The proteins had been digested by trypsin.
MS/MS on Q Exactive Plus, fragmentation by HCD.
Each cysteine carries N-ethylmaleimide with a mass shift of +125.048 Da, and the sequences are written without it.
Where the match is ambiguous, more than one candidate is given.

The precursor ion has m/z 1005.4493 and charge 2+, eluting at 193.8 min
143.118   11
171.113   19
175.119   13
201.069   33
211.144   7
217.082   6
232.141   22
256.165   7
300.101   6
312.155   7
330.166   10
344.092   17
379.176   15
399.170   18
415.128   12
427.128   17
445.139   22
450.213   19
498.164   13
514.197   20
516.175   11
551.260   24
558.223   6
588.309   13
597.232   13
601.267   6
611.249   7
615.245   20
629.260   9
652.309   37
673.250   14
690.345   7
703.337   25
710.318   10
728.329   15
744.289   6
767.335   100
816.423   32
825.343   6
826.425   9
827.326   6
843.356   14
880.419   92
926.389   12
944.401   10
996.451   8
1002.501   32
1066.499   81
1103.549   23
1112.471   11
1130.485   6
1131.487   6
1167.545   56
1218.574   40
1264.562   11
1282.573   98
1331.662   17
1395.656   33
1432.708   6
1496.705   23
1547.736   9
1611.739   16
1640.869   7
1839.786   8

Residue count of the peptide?
17 residues.

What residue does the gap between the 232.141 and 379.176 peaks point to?
The match is methionine (M) with oxidation: gap 147.035, residue mass 147.035.

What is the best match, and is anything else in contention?
VACDTLDTWIDTTAM(ox)GR (0.99)

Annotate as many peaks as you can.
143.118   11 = a2
171.113   19 = b2
175.119   13 = y1
201.069   33 = n/a
211.144   7 = n/a
217.082   6 = internal DT
232.141   22 = y2
256.165   7 = n/a
300.101   6 = internal AC
312.155   7 = internal DTL-H2O
330.166   10 = internal DTL
344.092   17 = internal CD
379.176   15 = y3
399.170   18 = b3
415.128   12 = internal ACD
427.128   17 = internal CDT-H2O
445.139   22 = internal CDT
450.213   19 = y4
498.164   13 = n/a
514.197   20 = b4
516.175   11 = internal ACDT
551.260   24 = y5
558.223   6 = internal CDTL
588.309   13 = y6-CH4SO
597.232   13 = b5-H2O
601.267   6 = n/a
611.249   7 = n/a
615.245   20 = b5
629.260   9 = n/a
652.309   37 = y6
673.250   14 = n/a
690.345   7 = n/a
703.337   25 = y7-CH4SO
710.318   10 = b6-H2O
728.329   15 = b6
744.289   6 = n/a
767.335   100 = y7
816.423   32 = y8-CH4SO
825.343   6 = b7-H2O
826.425   9 = n/a
827.326   6 = n/a
843.356   14 = b7
880.419   92 = y8
926.389   12 = b8-H2O
944.401   10 = b8
996.451   8 = prec-H2O 2+
1002.501   32 = y9-CH4SO
1066.499   81 = y9
1103.549   23 = y10-CH4SO
1112.471   11 = b9-H2O
1130.485   6 = b9
1131.487   6 = b9 isotope
1167.545   56 = y10
1218.574   40 = y11-CH4SO
1264.562   11 = y11-H2O
1282.573   98 = y11
1331.662   17 = y12-CH4SO
1395.656   33 = y12
1432.708   6 = y13-CH4SO
1496.705   23 = y13
1547.736   9 = y14-CH4SO
1611.739   16 = y14
1640.869   7 = n/a
1839.786   8 = y15

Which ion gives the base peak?
At m/z 767.335: y7, corresponding to the last 7 residues (DTTAMGR), charge 1+.

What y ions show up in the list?
y1, y2, y3, y4, y5, y6, y7, y8, y9, y10, y11, y12, y13, y14 and y15.

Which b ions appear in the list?
b2, b3, b4, b5, b6, b7, b8 and b9.

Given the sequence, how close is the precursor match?
The theoretical value, m/z 1005.4508, yields a relative error of -1.5 ppm.